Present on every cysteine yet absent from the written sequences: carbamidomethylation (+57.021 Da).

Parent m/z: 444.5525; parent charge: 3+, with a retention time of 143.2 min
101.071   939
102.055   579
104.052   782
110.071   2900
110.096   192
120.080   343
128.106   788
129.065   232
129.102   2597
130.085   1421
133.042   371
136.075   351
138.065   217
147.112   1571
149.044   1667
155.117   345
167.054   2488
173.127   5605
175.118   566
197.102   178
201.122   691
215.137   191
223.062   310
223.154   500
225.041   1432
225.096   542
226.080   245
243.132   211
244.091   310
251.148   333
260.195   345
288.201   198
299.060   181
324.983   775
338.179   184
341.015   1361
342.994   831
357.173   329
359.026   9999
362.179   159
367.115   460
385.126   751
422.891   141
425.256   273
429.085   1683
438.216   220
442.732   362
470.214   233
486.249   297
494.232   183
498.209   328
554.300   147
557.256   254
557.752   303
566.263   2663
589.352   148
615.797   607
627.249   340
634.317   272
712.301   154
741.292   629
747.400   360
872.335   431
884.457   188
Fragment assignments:
147.112  y1 +K
260.195  y2 +I
634.317  y5 +ENM
747.400  y6 +I
884.457  y7 +H
442.732  y7²⁺
486.249  y8²⁺ +S
566.263  y9²⁺ +C
615.797  y10²⁺ +V
201.122  b2 +TV
129.102  y1-H2O
130.085  y1-NH3
557.256  y9-H2O²⁺
557.752  y9-NH3²⁺
173.127  a2
338.179  internal SHI
357.173  internal IEN
367.115  internal CSH-H2O
385.126  internal CSH
494.232  internal HIEN
498.209  internal CSHI
102.055  E immonium
104.052  M immonium
110.071  H immonium
133.042  C(cam) immonium
Putative peptide: TVCSHIENMIK
Confidence in the match: confident, 99%
PTMs: only the fixed ones
Intensity explained: 45%
Cleavages seen: 8 of 10
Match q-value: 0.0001
Organism: Brugia malayi
Measured neutral mass: 1330.636 Da

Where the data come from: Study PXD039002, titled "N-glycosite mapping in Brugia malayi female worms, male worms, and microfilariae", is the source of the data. The sample originates from Brugia malayi. Recorded for this sample: material: whole worms; time: adult male; treatment: PNGase F deglycosylation in 18O water; extract: total tryptic peptides (no enrichment). Peptides were generated by digestion with trypsin. Note that the instrument was Q Exactive.